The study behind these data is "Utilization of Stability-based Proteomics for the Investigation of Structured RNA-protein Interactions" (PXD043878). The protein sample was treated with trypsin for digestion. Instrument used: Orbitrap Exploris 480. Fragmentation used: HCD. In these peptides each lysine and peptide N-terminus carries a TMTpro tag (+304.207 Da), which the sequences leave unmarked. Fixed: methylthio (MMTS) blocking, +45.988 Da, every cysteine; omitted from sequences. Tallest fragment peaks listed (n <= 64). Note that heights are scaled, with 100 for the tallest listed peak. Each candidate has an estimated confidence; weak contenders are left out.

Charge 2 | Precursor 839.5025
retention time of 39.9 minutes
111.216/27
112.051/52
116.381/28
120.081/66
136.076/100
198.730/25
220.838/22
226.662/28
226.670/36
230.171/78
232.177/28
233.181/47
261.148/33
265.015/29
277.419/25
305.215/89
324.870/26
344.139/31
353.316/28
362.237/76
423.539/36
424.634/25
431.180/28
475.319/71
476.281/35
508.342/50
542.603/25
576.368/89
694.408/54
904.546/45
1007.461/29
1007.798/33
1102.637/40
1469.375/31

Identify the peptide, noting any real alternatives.
1) GITPTPLGEGK, firm, 99%

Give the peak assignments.
| m/z | ion |
|---|---|
| 305.215 | cleaved tag |
| 576.368 | b(3) |
| 362.237 | b(1) |
| 475.319 | b(2) |
| 694.408 | y(4) |
| 508.342 | y(2) |
| 904.546 | y(6) |
| 1102.637 | y(8) |

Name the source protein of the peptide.
C-1-tetrahydrofolate synthase, cytoplasmic (MTHFD1, P11586), residues 376 to 386 (other genes whose proteins hold it: 1).

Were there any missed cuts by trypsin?
Missed cleavages: none.

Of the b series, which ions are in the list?
b1, b2 and b3.